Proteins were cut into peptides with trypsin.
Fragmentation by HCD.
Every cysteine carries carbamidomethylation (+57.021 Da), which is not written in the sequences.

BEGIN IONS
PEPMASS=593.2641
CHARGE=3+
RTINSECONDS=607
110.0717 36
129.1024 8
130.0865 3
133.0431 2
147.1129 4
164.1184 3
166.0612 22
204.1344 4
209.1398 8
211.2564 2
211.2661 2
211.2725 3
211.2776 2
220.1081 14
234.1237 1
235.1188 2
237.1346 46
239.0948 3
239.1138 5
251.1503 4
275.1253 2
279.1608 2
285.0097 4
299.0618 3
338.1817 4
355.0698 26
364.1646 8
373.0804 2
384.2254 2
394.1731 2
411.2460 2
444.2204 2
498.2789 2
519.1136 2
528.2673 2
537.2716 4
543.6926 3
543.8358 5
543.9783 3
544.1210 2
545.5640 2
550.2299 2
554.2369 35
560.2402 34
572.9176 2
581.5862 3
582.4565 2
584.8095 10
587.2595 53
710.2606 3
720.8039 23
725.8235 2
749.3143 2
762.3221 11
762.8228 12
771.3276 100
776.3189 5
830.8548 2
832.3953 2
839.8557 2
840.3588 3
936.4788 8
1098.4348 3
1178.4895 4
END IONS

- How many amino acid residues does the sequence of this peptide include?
  Number of residues: 15.

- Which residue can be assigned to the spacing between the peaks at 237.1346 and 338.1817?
  A gap of 101.0471 fits threonine (T), residue mass 101.0477.

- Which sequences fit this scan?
  VHTGERPYQCGECGK (confidence 0.99)

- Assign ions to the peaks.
  Imm-H at 110.0717 | y1-H2O at 129.1024 | y1-NH3 at 130.0865 | Imm-C(cam) at 133.0431 | y1 at 147.1129 | y2 at 204.1344 | a2 at 209.1398 | b2 at 237.1346 | HT internal at 239.1138 | b3 at 338.1817 | y3 at 364.1646 | TGER internal at 444.2204 | y5 at 550.2299 | y14+++ at 560.2402 | prec-H2O+++ at 587.2595 | y6 at 710.2606 | y12++ at 720.8039 | y13-H2O++ at 762.3221 | y13-H2O++ isotope at 762.8228 | y13++ at 771.3276 | y14-H2O++ at 830.8548 | y14++ at 839.8557 | y14++ isotope at 840.3588 | y9 at 1098.4348